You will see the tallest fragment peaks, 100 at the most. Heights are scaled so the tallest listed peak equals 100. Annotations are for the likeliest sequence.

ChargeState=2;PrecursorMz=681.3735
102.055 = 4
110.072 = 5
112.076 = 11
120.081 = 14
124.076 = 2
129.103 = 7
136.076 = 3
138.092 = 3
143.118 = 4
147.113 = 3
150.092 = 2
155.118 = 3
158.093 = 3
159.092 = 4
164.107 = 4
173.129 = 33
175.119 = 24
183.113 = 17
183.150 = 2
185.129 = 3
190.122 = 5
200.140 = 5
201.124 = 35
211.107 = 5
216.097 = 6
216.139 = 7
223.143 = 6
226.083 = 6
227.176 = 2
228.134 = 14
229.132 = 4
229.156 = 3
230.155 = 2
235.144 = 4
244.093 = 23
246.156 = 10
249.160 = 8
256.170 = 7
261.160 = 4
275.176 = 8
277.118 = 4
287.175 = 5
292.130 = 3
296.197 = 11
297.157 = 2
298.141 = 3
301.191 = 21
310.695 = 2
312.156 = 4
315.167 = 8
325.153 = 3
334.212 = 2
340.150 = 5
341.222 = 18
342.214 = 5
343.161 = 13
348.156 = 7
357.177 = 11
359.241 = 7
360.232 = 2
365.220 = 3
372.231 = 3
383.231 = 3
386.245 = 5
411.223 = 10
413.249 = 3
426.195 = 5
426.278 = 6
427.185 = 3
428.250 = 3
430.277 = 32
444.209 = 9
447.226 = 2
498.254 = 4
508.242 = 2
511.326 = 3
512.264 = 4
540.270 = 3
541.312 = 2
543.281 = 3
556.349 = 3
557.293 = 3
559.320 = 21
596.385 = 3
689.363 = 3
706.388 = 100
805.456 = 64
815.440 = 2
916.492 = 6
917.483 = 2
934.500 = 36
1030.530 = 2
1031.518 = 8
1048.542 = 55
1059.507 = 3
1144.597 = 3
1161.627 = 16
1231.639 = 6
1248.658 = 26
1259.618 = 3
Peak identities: 706.39 (y6) | 805.46 (y7) | 1048.54 (y9) | 934.50 (y8) | 201.12 (b2) | 173.13 (a2) | 430.28 (y4) | 1248.66 (y11) | 175.12 (y1) | 244.09 (int(NE)) | 559.32 (y5) | 183.11 (b2-H2O) | 1161.63 (y10) | 228.13 (int(LN)) | 120.08 (F immonium) | 343.16 (int(NEV)) | 357.18 (int(LNE)) | 296.20 (b3-H2O) | 411.22 (b4-NH3) | 246.16 (y2) | 444.21 (int(SLNE)) | 1031.52 (y9-NH3) | 315.17 (int(SLN)) | 348.16 (int(FEA)) | 359.24 (y3) | 226.08 (int(NE-H2O)) | 1231.64 (y11-NH3) | 916.49 (y8-H2O) | 216.10 (int(NE-CO)) | 342.21 (y3-NH3) | 200.14 (int(LN-CO)) | 229.13 (y2-NH3) | 277.12 (int(FE)) | 102.06 (E immonium) | 557.29 (b5) | 428.25 (b4) | 325.15 (int(NEV-H2O)) | 158.09 (y1-NH3) | 1144.60 (y10-NH3) | 689.36 (y6-NH3) | 413.25 (y4-NH3) | 185.13 (int(AL)) | 540.27 (b5-NH3) | 447.23 (int(VFEA)) | 297.16 (int(SLN-H2O)) | 1030.53 (y9-H2O) | 541.31 (y5-H2O)
ID: ISLNEVFEALAR
Match probability: 99%
Modified residues: none
Molecular formula: C61H100N16O19
Precursor mass error: -1.9 ppm
Matched intensity: 74%
Backbone bonds with an ion: 11 of 11
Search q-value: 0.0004
Precursor neutral mass: 1360.732 Da

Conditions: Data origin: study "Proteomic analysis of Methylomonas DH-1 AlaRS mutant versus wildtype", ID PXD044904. The sample material stems from Methylomonas sp. Sample details: strain: DH-1; material: cells; medium: nitrate mineral salts medium with 20% methane. Proteolysis: trypsin. Instrument and fragmentation method: Q Exactive Plus, HCD.